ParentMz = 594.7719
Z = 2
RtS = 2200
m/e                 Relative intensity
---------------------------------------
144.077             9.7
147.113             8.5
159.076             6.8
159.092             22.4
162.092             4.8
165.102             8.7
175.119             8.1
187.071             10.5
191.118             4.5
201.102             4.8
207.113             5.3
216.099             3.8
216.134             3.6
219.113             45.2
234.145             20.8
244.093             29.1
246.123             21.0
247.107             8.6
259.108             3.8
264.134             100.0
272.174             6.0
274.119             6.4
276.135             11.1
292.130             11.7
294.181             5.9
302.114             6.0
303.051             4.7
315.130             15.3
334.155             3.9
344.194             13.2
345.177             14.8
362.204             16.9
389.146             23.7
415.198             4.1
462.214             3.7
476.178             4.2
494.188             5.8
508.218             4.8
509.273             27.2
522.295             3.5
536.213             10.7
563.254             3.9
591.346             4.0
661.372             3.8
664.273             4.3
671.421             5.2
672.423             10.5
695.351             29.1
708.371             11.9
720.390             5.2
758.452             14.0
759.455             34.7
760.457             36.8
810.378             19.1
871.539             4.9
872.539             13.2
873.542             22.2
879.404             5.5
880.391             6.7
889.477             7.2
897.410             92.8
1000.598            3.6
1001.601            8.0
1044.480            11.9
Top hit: [Carbamidomethyl]-SFSDWFQSK (0.90)
Mods: carbamidomethylation on the N-terminus
Elemental formula: C55H73N13O17
Calculated monoisotopic mass: 1187.5247 Da
Error: +3.8 ppm
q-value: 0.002
Ion assignments:
147.113 y1
159.092 imm W
216.099 QS internal
216.134 y2-H2O
234.145 y2
264.134 a2
274.119 b2-H2O
276.135 FQ internal
292.130 b2
302.114 DW internal
334.155 WF internal
344.194 y3-H2O
345.177 y3-NH3
362.204 y3
389.146 SDW internal
462.214 WFQ internal
476.178 b4-H2O
494.188 b4
509.273 y4
536.213 FSDW internal
695.351 y5
810.378 y6
879.404 y7-H2O
880.391 y7-NH3
897.410 y7
1044.480 y8

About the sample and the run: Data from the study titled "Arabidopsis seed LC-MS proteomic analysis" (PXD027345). The sample was taken from Arabidopsis thaliana. Experimental condition: strain: Columbia-0; material: germinating seeds; genotype: wild type; extract: total protein, chloroform/methanol precipitation, tryptic digest. Cleavage enzyme: trypsin. Instrument = Q Exactive HF; fragmentation = HCD.